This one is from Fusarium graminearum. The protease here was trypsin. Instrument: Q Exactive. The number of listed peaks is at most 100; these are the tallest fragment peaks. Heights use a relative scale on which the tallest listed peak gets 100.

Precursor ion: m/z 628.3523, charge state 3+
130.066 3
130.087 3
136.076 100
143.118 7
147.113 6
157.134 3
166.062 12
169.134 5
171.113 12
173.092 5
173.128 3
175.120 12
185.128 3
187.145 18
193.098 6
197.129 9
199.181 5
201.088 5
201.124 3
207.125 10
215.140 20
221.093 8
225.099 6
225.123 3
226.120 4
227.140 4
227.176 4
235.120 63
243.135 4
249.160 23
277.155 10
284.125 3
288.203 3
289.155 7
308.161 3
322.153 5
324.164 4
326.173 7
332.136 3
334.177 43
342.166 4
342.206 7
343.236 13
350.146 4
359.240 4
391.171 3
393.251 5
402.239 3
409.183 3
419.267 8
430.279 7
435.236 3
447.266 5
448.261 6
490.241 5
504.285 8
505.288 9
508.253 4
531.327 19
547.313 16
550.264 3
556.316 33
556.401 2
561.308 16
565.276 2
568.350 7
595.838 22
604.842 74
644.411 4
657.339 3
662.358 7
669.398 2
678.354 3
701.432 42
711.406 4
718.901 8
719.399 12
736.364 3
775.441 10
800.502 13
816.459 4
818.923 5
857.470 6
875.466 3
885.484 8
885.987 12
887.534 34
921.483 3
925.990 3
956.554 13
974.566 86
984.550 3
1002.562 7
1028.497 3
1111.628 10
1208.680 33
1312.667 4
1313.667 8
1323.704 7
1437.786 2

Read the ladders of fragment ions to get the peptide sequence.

Precursor m/z = 628.3523, charge = 3+, neutral mass = 1882.035 Da.

y ions: C-terminus first, starting mass water plus a proton (19.018):
y1 175.120: +156.102 = R
y2 288.203: +113.083 = L/I
y3 359.240: +71.037 = A
y4 430.279: +71.039 = A
y5 531.327: +101.048 = T
y6 644.411: +113.084 = L/I
y7 701.432: +57.021 = G
y8 800.502: +99.070 = V
y9 887.534: +87.032 = S
y10 974.566: +87.032 = S
y11 1111.628: +137.062 = H
y12 1208.680: +97.052 = P
y13 1323.704: +115.024 = D
Last y ion to MH+: 559.34 = a gap of unknown composition

The b series is read from the N-terminus and starts from a proton (1.007):
b2 171.113: +170.106 = a mass that would fit A + V, or G + L/I
b3 334.177: +163.064 = Y
b4 447.266: +113.089 = L/I

The complement of y 1323.704 lies 113.08 from b 447.266: L/I

Together the steps give <gap 170.106>YLLDPHSSVGLTAALR, with each open stretch written as its mass. L stands for leucine or isoleucine, which have the same mass.

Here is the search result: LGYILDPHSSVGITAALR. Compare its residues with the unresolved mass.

LG accounts for the 170.106 gap (calc. 170.106).
Its calculated mass is 1882.031 Da, and the precursor gives 1882.035.

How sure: very high
Marked peaks: 136.076 is Imm-Y, 974.566 is y10, 604.842 is y12++, 235.120 is int PH, 334.177 is b3, 701.432 is y7, 887.534 is y9, 1208.680 is y12, 556.316 is y11++, 249.160 is int YI-CO, 595.838 is y12-H2O++, 215.140 is int IT, 531.327 is y5, 187.145 is int IT-CO, 547.313 is y11-H2O++, 956.554 is y10-H2O, 800.502 is y8, 175.120 is y1, 719.399 is y14++ M+1, 171.113 is b2, 885.987 is y17++ M+1, 207.125 is int PH-CO, 1111.628 is y11, 775.441 is y15++, 277.155 is int YI, 197.129 is int IT-H2O, 718.901 is y14++, 885.484 is y17++, 221.093 is int GY, 419.267 is a4, 342.206 is int ILD, 326.173 is int LDP, 430.279 is y4, 1323.704 is y13, 662.358 is y13++, 143.118 is a2, 193.098 is int GY-CO, 225.099 is int HS, 447.266 is b4, 199.181 is int IL-CO, 173.092 is int TA, 322.153 is int PHS, 644.411 is y6, 359.240 is y3, 350.146 is int DPH, 227.176 is int IL, 508.253 is int PHSSV, 288.203 is y2, 409.183 is int PHSS, 185.128 is int AL, 157.134 is int AL-CO, 565.276 is int PHSSVG